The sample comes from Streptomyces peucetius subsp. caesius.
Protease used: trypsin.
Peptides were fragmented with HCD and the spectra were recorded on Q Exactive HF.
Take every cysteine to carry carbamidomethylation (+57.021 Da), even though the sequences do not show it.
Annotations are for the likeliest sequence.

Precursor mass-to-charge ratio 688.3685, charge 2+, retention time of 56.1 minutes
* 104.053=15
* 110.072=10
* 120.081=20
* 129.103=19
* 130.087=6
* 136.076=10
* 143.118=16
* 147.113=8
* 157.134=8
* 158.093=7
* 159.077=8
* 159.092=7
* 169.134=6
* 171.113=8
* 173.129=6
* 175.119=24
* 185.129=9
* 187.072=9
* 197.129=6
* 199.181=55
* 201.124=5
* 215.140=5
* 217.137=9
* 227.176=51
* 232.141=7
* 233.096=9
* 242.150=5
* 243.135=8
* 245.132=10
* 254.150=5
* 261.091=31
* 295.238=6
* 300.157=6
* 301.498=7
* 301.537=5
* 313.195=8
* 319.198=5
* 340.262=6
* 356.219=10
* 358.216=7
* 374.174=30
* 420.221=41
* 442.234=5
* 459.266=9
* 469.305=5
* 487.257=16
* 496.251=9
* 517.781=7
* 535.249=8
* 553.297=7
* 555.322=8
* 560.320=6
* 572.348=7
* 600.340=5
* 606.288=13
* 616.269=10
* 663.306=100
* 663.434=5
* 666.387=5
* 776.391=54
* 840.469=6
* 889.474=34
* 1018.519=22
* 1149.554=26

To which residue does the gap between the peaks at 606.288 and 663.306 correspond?
The observed gap, 57.018, agrees with the residue mass of glycine (G), 57.021.

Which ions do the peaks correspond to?
104.053 -> imm. M, 143.118 -> internal LG-CO, 158.093 -> y1-NH3, 159.077 -> internal SA, 171.113 -> internal LG, 175.119 -> y1, 187.072 -> internal AD, 199.181 -> a2, 215.140 -> internal EL-CO, 217.137 -> internal LM-CO, 227.176 -> b2, 233.096 -> internal ME-CO, 242.150 -> internal LGA, 243.135 -> internal EL, 245.132 -> internal LM, 261.091 -> internal ME, 356.219 -> internal ELL, 358.216 -> b3, 374.174 -> internal LME, 420.221 -> y4, 459.266 -> a4, 487.257 -> b4, 535.249 -> y5, 572.348 -> a5, 600.340 -> b5, 606.288 -> y6, 663.306 -> y7, 776.391 -> y8, 889.474 -> y9, 1018.519 -> y10, 1149.554 -> y11

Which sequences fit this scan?
LLMELLGADSSAR
Conf.: confident

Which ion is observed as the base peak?
m/z 663.306 represents y7, namely the last 7 residues (GADSSAR), charge 1+.